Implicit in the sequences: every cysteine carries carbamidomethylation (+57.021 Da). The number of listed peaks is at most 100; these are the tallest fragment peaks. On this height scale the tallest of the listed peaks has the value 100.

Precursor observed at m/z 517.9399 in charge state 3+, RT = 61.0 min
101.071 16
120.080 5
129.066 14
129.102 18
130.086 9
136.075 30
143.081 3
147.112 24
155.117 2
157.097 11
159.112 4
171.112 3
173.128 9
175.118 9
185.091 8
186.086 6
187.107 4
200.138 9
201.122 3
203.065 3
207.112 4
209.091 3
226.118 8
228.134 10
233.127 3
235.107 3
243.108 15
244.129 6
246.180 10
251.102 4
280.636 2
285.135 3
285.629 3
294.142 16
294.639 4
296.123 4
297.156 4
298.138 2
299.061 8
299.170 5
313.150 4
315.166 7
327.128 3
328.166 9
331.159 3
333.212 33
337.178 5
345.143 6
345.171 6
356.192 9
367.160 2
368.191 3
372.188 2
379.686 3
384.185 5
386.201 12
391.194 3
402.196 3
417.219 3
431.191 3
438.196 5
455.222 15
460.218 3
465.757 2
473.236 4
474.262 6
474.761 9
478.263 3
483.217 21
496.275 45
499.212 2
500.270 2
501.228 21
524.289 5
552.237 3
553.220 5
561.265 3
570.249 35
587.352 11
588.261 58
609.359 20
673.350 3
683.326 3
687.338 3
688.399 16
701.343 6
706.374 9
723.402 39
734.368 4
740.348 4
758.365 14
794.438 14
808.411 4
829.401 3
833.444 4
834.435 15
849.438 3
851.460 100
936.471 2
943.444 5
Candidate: DKAADSIGANLYSVK (firm, 99%)
Modified residues: none
Precursor mass error: +2.5 ppm
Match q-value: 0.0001
Protein: Photosynthesis system II assembly factor Ycf48/Hcf136-like domain-containing protein (AXG93_2278s1110, A0A176WI58)
Observed mass: 1550.798 Da
Order not shown by the fragments: D1-K2
Explained peaks:
| m/z | ion |
|---|---|
| 147.112 | y1 |
| 246.180 | y2 |
| 333.212 | y3 |
| 496.275 | y4 |
| 609.359 | y5 |
| 723.402 | y6 |
| 794.438 | y7 |
| 851.460 | y8 |
| 244.129 | b2 |
| 315.166 | b3 |
| 386.201 | b4 |
| 501.228 | b5 |
| 588.261 | b6 |
| 701.343 | b7 |
| 758.365 | b8 |
| 379.686 | b8++ |
| 829.401 | b9 |
| 943.444 | b10 |
| 129.102 | y1-H2O |
| 130.086 | y1-NH3 |
| 478.263 | y4-H2O |
| 706.374 | y6-NH3 |
| 833.444 | y8-H2O |
| 834.435 | y8-NH3 |
| 474.262 | y9-NH3++ |
| 226.118 | b2-H2O |
| 297.156 | b3-H2O |
| 298.138 | b3-NH3 |
| 368.191 | b4-H2O |
| 185.091 | b4-NH3++ |
| 483.217 | b5-H2O |
| 570.249 | b6-H2O |
| 285.629 | b6-H2O++ |
| 740.348 | b8-H2O |
| 473.236 | a5 |
| 673.350 | a7 |
| 101.071 | int GA-CO |
| 129.066 | int GA |
| 143.081 | int AA |
| 159.112 | int SV-CO |
| 171.112 | int IG |
| 173.128 | int SI-CO |
| 186.086 | int AN |
| 187.107 | int SV |
| 200.138 | int KA |
| 201.122 | int SI |
| 203.065 | int DS |
| 228.134 | int NL |
| 243.108 | int GAN |
| 251.102 | int YS |
| 299.170 | int ANL |
| 356.192 | int IGAN |
| 391.194 | int NLY |
| 136.075 | imm(Y) |

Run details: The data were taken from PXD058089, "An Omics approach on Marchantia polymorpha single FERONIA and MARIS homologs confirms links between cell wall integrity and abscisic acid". Biological source: Marchantia polymorpha. Experimental condition: run type: fraction series; material: thallus with rhizoids; pooled conditions: Tak-1, Tak-2, Mpfer-1, Mpmri-1; extract: strong cation exchange fractionation; fraction: SCX fraction 6. Digested with trypsin. Fragmentation: HCD; instrument: Q Exactive Plus.